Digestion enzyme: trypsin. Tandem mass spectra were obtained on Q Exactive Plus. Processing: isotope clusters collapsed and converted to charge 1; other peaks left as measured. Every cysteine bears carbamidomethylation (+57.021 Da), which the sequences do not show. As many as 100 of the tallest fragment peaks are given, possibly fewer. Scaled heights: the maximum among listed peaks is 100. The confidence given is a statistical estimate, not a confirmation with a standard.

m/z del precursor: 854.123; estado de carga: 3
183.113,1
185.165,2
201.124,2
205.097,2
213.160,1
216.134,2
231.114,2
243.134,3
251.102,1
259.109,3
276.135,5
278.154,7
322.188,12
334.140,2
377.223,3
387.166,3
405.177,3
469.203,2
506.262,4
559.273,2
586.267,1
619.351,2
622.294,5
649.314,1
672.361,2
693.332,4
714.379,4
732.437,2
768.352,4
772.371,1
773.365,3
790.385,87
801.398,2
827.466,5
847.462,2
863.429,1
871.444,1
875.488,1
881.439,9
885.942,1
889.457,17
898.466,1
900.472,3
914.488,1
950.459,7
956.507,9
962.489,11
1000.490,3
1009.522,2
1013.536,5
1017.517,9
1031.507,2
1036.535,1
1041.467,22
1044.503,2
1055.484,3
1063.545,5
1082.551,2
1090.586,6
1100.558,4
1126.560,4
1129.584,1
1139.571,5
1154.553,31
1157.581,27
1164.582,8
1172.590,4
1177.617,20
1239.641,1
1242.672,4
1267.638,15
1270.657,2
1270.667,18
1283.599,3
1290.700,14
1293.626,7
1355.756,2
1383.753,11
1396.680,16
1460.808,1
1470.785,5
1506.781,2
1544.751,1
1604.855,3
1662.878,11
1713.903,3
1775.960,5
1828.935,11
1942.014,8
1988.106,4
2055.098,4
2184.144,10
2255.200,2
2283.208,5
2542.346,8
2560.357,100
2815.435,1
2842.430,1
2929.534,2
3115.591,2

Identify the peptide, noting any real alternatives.
SLLRDEIEGSGILSKDDIIEVMK
Confidence: very high, 99%

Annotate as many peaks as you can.
- 278.154: y2
- 377.223: y3
- 506.262: y4
- 619.351: y5
- 732.437: y6
- 847.462: y7
- 962.489: y8
- 1090.586: y9
- 1177.617: y10
- 1290.700: y11
- 1460.808: y13
- 1604.855: y15
- 201.124: b2
- 714.379: b6
- 827.466: b7
- 956.507: b8
- 1013.536: b9
- 1100.558: b10
- 1157.581: b11
- 1270.667: b12
- 1383.753: b13
- 1470.785: b14
- 1713.903: b16
- 1828.935: b17
- 1942.014: b18
- 2055.098: b19
- 2184.144: b20
- 2283.208: b21
- 183.113: b2-H2O
- 1082.551: b10-H2O
- 1139.571: b11-H2O
- 1129.584: a11
- 1242.672: a12
- 1355.756: a13
- 2560.357: prec

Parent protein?
DNA-directed RNA polymerase subunit beta (rpoB, A0A3R8YZ93), residues 408 to 430; number of other genes with the same peptide: 1.

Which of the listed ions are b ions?
b2, b6, b7, b8, b9, b10, b11, b12, b13, b14, b16, b17, b18, b19, b20 and b21.

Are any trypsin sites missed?
The missed-cleavage count is 2, with no cut after R4 and K15.

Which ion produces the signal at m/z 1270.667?
Peak at m/z 1270.667, assigned b12: the first 12 residues (SLLRDEIEGSGI), charge 1+.